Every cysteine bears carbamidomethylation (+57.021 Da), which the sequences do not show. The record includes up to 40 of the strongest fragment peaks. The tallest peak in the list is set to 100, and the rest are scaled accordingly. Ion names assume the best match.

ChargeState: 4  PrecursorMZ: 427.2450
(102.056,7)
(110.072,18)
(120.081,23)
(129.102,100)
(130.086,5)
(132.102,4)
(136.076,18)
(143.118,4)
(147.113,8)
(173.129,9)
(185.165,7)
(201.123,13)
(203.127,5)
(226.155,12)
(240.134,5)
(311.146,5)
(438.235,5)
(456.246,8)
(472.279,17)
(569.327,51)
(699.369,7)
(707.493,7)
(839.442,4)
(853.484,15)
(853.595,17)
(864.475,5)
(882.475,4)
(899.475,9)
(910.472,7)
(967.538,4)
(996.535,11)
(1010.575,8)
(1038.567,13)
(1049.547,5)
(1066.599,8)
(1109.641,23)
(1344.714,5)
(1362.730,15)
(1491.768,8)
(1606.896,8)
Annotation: 132.102: y1 +L; 472.279: y4 +PKD; 569.327: y5 +P; 1606.896: y16; 1066.599: b11; 853.484: prec^2+; 102.056: imm. E
Best candidate: VKEQKGKGPGGAPPKDL
Assignment confidence: fairly confident, 90%
Mods: none
Elemental formula: C75H128N22O23
Calculated mass: 1704.9523 Da
Taxon: Mus musculus
Precursor neutral mass: 1704.951 Da

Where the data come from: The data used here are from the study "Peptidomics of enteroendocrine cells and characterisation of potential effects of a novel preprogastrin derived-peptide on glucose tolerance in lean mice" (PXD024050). organism=Mus musculus. No digest: the peptides were measured without adding a protease. The spectra were recorded on Q Exactive.